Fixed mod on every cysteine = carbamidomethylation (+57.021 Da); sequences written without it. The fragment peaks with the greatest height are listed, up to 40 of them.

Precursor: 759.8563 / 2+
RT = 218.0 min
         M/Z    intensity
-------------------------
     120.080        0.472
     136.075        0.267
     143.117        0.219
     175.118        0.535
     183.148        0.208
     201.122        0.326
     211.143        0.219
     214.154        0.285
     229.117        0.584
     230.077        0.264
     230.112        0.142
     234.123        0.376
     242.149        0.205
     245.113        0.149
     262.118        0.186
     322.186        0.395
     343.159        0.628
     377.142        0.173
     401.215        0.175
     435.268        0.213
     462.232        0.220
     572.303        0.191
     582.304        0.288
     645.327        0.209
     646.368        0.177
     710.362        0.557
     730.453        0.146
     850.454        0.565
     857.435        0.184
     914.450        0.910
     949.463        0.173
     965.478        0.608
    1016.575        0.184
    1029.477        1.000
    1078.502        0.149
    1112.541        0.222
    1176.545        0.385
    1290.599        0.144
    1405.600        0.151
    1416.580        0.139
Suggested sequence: LDNFDGFQM(+15.99)LFR
Chance of being right: 0.99
Alternatives: nothing close
Modifications: oxidation on M9
Precursor mass error: +0.5 ppm
Matched intensity: 73%
Bonds covered: 10 of 11
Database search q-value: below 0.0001
Observed mass: 1517.698 Da
Peak annotations:
F immonium: 120.080
y1: 175.118
a2: 201.122
b2: 229.117
internal DN: 230.077
internal NF-CO: 234.123
internal NF: 262.118
y2: 322.186
b3: 343.159
internal DNF: 377.142
y3: 435.268
y4: 582.304
y5-CH4SO: 646.368
y5: 710.362
y7-CH4SO: 850.454
y6: 857.435
y7: 914.450
y8-CH4SO: 965.478
y8: 1029.477
y9-CH4SO: 1112.541
y9: 1176.545
y10: 1290.599

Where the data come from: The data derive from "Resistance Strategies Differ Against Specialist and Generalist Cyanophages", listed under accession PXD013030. Experimental condition: organism: Synechococcus; treatment: cyanophage infection. enzyme=trypsin. Data were collected with HCD fragmentation on Q Exactive.